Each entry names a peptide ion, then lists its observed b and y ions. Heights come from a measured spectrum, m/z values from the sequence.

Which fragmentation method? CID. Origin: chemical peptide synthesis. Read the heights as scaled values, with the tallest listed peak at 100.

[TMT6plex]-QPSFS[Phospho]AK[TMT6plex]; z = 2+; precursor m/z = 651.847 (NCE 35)
358.229 (100%) = b1 | 376.276 (51%) = y1 |
424.709 (6%) = y5++ | 447.313 (86%) = y2 |
455.282 (4%) = b2 | 473.236 (24%) = y6++ |
542.314 (12%) = b3 | 614.311 (30%) = y3 |
689.382 (15%) = b4 | 761.380 (5%) = y4 |
848.412 (48%) = y5 | 856.380 (2%) = b5 |
927.417 (15%) = b6 | 945.464 (59%) = y6

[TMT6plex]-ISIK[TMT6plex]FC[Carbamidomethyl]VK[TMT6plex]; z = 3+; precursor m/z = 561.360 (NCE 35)
188.642 (3%) = y1++ | 343.254 (19%) = b1 |
376.276 (34%) = y1 | 430.286 (18%) = b2 |
450.818 (19%) = b4++ | 475.344 (17%) = y2 |
524.352 (21%) = b5++ | 543.370 (42%) = b3 |
570.354 (21%) = y5++ | 604.367 (25%) = b6++ |
626.896 (14%) = y6++ | 635.375 (18%) = y3 |
653.901 (10%) = b7++ | 670.412 (100%) = y7++ |
782.443 (19%) = y4 | 900.628 (4%) = b4 |
1139.701 (2%) = y5

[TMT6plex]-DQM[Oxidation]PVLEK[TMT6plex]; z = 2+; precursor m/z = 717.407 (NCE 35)
345.197 (41%) = b1 | 376.276 (55%) = y1 |
407.765 (2%) = y5++ | 473.256 (24%) = b2 |
505.318 (31%) = y2 | 618.402 (20%) = y3 |
620.291 (50%) = b3 | 814.524 (100%) = y5 |
816.412 (14%) = b5 | 929.496 (17%) = b6 |
961.559 (9%) = y6 | 1058.539 (34%) = b7 |
1089.618 (19%) = y7

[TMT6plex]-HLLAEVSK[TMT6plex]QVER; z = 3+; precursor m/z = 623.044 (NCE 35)
297.202 (1%) = b3++ | 304.162 (3%) = y2 |
332.721 (4%) = b4++ | 367.229 (18%) = b1 |
397.242 (8%) = b5++ | 403.230 (3%) = y3 |
444.777 (3%) = y5++ | 446.776 (3%) = b6++ |
480.313 (15%) = b2 | 488.293 (7%) = y6++ |
490.292 (1%) = b7++ | 531.289 (4%) = y4 |
537.827 (40%) = y7++ | 593.397 (18%) = b3 |
602.348 (100%) = y8++ | 637.867 (16%) = y9++ |
664.434 (10%) = b4 | 668.921 (8%) = b8++ |
694.409 (33%) = y10++ | 732.951 (15%) = b9++ |
750.951 (29%) = y11++ | 782.485 (8%) = b10++ |
793.477 (18%) = b5 | 847.006 (67%) = b11++ |
892.545 (3%) = b6 | 975.578 (4%) = y6 |
979.577 (1%) = b7 | 1074.647 (3%) = y7 |
1203.689 (1%) = y8 | 1274.727 (1%) = y9 |
1387.811 (1%) = y10